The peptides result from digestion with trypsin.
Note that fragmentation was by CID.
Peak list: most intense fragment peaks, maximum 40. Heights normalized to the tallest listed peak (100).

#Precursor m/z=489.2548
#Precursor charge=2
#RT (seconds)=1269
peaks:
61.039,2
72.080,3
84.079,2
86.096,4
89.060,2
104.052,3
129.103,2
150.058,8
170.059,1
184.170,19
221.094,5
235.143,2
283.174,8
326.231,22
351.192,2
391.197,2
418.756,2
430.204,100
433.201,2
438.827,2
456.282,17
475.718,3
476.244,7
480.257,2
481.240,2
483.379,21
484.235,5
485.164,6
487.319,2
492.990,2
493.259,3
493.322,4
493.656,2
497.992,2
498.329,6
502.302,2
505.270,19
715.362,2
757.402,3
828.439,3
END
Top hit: VYIHMIAM
Match probability: 50%
Next best: something else, 50%
Observed mass: 976.495 Da
Fragment assignments: Imm-V 72.080 | Imm-L/I 86.096 | Imm-M 104.052 | y1 150.058 | y2 221.094 | a2 235.143 | y6 715.362 | b6 757.402 | b7 828.439